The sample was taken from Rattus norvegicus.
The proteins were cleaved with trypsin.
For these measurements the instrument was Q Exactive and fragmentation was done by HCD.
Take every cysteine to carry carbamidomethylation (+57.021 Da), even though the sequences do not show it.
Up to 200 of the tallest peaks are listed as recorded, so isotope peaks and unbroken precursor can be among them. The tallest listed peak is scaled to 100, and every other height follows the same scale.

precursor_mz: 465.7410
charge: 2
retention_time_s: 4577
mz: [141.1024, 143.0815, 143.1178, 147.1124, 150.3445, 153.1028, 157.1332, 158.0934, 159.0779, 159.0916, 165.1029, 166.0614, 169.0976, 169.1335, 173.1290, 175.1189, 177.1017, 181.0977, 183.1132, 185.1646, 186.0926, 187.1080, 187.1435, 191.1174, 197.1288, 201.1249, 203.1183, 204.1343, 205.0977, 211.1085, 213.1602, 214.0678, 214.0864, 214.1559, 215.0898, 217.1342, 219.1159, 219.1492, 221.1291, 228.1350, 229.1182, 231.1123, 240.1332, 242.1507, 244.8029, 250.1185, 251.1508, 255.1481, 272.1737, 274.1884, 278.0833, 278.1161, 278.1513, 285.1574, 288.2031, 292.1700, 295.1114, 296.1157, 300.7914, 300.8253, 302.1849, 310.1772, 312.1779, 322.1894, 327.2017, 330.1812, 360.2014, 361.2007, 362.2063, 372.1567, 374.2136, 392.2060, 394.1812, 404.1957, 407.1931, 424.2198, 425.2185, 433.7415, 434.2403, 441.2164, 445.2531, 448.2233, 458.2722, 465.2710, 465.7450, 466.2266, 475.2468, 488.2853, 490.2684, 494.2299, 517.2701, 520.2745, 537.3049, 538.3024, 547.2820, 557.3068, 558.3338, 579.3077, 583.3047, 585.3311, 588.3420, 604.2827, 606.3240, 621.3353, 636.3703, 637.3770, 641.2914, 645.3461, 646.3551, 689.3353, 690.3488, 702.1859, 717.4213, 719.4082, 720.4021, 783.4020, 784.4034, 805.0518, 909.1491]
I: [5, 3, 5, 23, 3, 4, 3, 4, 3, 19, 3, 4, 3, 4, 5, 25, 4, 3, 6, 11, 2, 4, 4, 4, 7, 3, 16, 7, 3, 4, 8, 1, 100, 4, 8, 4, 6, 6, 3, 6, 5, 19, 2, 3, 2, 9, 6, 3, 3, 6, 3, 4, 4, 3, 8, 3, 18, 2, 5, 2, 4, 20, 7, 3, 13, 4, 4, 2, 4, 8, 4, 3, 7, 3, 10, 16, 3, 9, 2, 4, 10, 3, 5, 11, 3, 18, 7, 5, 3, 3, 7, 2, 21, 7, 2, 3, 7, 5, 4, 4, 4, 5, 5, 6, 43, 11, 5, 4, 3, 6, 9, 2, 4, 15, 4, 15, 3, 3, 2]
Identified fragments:
y1	147.1124
b2-64	231.1123
b2	295.1114
b2 iso1	296.1157
y2	310.1772
internal VLN	327.2017
b3-64	330.1812
y6^2	392.2060
b3	394.1812
y3-17	407.1931
y3	424.2198
prec-64^2	433.7415
prec-64^2 iso1	434.2403
prec^2	465.7450
internal VLNY	490.2684
y4-17	520.2745
y4	537.3049
b5-64	557.3068
b5-17	604.2827
y5	636.3703
y5 iso1	637.3770
y6-64	719.4082
y6	783.4020
y6 iso1	784.4034
Top candidate: FM[+15.9949]VLNYK
Estimated confidence: very high, 99%
Modified residues: oxidation on M2; Monoisotopic mass: 929.4681 Da; Precursor mass error: -0.7 ppm; Share of listed intensity explained: 31%; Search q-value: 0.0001; Measured neutral mass: 929.467 Da; Residues the ladder does not order: none